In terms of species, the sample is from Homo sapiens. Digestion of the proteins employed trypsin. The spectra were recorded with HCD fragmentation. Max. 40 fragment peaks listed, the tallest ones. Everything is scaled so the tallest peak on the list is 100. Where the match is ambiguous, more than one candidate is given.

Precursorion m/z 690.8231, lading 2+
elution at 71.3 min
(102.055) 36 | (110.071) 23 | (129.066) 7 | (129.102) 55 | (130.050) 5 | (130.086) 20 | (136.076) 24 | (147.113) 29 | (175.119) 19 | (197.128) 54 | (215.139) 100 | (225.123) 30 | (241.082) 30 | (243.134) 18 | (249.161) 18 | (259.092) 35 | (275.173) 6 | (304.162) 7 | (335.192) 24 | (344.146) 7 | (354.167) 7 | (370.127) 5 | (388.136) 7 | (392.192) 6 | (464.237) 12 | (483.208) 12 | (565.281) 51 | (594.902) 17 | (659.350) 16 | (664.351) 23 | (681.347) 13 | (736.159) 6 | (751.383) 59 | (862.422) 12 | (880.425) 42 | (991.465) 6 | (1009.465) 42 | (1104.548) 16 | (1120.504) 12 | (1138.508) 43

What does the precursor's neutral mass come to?
From (m/z − 1.00728) × 2 we get 1379.632 Da.

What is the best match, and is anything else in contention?
EIEEESVTESTK (prob. 99%)

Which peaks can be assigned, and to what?
a1+ (102.055) | y1-H2O+ (129.102) | y1-NH3+ (130.086) | y1+ (147.113) | a2+ (215.139) | b2-H2O+ (225.123) | int(EE-H2O) (241.082) | b2+ (243.134) | int(EE) (259.092) | y3+ (335.192) | b3-H2O+ (354.167) | int(EEE-H2O) (370.127) | int(EEE) (388.136) | y4+ (464.237) | b4-H2O+ (483.208) | y5+ (565.281) | y6+ (664.351) | y7+ (751.383) | y8-H2O+ (862.422) | y8+ (880.425) | y9-H2O+ (991.465) | y9+ (1009.465) | y10-H2O+ (1120.504) | y10+ (1138.508)

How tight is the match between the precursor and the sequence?
A theoretical m/z of 690.8225 puts the error at +0.9 ppm.

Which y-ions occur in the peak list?
y1, y3, y4, y5, y6, y7, y8, y9 and y10.

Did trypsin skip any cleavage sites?
Missed sites: 0.

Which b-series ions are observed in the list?
b2.